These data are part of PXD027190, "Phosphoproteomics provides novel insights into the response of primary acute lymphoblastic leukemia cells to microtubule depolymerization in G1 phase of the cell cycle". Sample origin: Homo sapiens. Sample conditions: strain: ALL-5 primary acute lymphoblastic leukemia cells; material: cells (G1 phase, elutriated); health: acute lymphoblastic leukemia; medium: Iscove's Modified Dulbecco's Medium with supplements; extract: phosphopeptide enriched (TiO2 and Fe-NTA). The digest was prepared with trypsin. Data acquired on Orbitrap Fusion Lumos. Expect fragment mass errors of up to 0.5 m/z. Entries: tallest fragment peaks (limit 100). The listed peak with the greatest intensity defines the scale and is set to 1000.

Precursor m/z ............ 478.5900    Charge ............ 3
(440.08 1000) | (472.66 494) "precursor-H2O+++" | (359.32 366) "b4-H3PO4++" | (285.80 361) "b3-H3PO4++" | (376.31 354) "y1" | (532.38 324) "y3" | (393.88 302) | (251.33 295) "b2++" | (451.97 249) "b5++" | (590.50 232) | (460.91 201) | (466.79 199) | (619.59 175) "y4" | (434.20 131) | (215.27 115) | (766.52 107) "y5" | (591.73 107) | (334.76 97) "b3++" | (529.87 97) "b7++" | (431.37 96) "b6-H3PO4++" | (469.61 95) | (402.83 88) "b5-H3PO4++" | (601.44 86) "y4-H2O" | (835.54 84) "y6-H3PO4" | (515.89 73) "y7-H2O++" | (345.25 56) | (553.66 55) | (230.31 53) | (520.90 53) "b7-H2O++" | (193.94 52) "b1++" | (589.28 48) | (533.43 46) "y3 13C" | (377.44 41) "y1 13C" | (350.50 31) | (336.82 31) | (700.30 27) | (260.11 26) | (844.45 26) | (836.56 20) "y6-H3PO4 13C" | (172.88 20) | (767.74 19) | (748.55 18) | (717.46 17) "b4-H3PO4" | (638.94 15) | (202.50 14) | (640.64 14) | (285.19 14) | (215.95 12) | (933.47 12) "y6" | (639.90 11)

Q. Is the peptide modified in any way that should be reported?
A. Yes, the following: a TMT 6/10/11-plex tag on the N-terminus, phosphorylation on S3 and a TMT 6/10/11-plex tag on K8.

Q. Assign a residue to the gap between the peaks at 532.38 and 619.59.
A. Delta = 87.21; match: serine (S) (residue mass 87.03).

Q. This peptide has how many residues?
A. Residue count: 8.

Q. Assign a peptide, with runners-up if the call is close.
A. [+229.1629]-RDS[+79.9663]FSGVK[+229.1629]
Assignment confidence: 99%

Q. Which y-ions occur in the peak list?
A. y1, y3, y4, y5 and y6.

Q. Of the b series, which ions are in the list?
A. b1, b2, b3, b5 and b7.